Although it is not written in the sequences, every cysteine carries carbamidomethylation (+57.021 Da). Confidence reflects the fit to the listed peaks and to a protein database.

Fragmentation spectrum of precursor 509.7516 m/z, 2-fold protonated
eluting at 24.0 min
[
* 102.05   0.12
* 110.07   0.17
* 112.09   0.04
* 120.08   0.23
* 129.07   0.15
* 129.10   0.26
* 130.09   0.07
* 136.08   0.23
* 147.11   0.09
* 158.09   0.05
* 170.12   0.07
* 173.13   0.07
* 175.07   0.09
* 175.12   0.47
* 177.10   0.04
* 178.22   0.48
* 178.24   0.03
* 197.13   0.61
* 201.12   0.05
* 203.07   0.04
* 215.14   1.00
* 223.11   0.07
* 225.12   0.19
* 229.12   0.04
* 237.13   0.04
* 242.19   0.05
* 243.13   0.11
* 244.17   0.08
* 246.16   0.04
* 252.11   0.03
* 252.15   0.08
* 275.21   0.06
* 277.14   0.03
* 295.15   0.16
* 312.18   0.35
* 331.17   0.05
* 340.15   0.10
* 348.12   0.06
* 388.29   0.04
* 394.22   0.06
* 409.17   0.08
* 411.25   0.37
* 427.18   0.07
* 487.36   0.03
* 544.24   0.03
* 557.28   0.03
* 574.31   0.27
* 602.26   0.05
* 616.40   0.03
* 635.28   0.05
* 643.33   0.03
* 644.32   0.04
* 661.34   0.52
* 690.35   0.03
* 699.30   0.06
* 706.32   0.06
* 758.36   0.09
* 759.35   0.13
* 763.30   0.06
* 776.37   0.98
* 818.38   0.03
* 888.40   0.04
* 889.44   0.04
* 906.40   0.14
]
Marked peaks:
102.05	a1
110.07	immonium H
112.09	immonium R-NH3
136.08	immonium Y
158.09	y1-NH3
175.07	int. DS-CO
175.12	y1
201.12	int. ID-CO
203.07	int. DS
215.14	a2
225.12	b2-H2O
229.12	int. ID
237.13	int. VH
243.13	b2
295.15	y2-NH3
312.18	y2
331.17	y5(2+)
340.15	b3-H2O
394.22	y3-NH3
411.25	y3
427.18	b4-H2O
557.28	y4-NH3
574.31	y4
643.33	y5-H2O
644.32	y5-NH3
661.34	y5
758.36	y6-H2O
759.35	y6-NH3
776.37	y6
Candidates:
#1 EIDSYVHR: confident, 99%
Molecular formula: C44H67N13O15 | Intensity explained: 64% | Bond coverage: 6 of 7 | Residues whose order the peaks leave open: E1-I2

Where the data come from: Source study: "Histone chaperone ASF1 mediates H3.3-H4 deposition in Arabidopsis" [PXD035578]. Sample species: Arabidopsis thaliana. Recorded for this sample: strain: Col-0; method: IP-MS, 140 min gradient, Orbitrap. Cleavage enzyme: trypsin. Precursor fragmentation: HCD.